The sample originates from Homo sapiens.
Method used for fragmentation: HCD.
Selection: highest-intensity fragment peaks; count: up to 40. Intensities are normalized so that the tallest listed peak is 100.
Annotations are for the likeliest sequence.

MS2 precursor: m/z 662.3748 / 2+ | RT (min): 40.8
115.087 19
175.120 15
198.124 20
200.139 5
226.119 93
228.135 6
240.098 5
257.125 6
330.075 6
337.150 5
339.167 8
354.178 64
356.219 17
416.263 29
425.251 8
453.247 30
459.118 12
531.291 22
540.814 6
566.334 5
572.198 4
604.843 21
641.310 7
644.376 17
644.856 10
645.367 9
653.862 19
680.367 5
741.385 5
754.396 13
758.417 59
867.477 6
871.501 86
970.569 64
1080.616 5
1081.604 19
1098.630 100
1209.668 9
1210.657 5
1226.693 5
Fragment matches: 175.120 (y1); 198.124 (a2); 200.139 (internal QV-28); 226.119 (b2); 228.135 (internal QV); 257.125 (internal QQ); 337.150 (b3-17); 354.178 (b3); 416.263 (y3); 425.251 (a4); 453.247 (b4); 531.291 (y4); 540.814 (y9-18^2); 566.334 (b5); 604.843 (y10-18^2); 644.376 (y5); 653.862 (p-17^2); 741.385 (y6-17); 758.417 (y6); 871.501 (y7); 970.569 (y8); 1080.616 (y9-18); 1081.604 (y9-17); 1098.630 (y9); 1209.668 (y10-17); 1226.693 (y10)
Likeliest peptide: PQQVINIDQIR
How sure: 99%
Alternatives: n/a
Mods: none
Calculated mass: 1322.7306 Da
Mass error: +3.3 ppm
Taxon: Homo sapiens
Observed mass: 1322.735 Da
Stretches of unproven order: Q9-I10